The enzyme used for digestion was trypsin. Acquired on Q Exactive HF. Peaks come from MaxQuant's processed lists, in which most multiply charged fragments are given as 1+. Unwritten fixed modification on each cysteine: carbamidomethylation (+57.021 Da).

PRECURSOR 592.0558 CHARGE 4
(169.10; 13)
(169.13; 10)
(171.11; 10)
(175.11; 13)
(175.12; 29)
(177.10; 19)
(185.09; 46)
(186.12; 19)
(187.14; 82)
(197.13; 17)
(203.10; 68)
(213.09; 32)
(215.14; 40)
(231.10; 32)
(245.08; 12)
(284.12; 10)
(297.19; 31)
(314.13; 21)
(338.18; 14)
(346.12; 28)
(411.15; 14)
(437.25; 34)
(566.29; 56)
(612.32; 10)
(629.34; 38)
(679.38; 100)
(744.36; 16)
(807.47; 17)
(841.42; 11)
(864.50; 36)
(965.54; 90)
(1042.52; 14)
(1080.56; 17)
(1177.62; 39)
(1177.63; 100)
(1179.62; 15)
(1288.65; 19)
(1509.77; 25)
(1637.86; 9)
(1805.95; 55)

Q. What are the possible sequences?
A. ITTEDPAKGFQPDTGKLEVYR
Estimated confidence: 0.99

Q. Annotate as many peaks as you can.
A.
ion	m/z
int PA	169.10
int TT-28	175.11
y1	175.12
int DP-28	185.09
int KG	186.12
a2	187.14
b2-18	197.13
int TT	203.10
int DP	213.09
b2	215.14
int TE	231.10
int ED	245.08
int DPA	284.12
int PAK	297.19
int PDT	314.13
y2	338.18
int TED	346.12
y3	437.25
y4	566.29
int PAKGFQ	629.34
y5	679.38
y6	807.47
y7	864.50
y8	965.54
b10-18	1042.52
y9	1080.56
y10	1177.62
y11-17	1288.65
y13	1509.77
y14	1637.86
y16	1805.95

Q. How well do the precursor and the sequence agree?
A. Calculation gives m/z 592.0563, hence an error of -0.9 ppm.

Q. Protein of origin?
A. Pyruvate carboxylase (BJF96_g10125, A0AA45AGV3), residues 380 to 400; the same sequence is also encoded elsewhere (other genes: 1).

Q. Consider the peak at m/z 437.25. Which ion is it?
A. You are looking at y3 at m/z 437.25, which corresponds to the last 3 residues (VYR), charge 1+.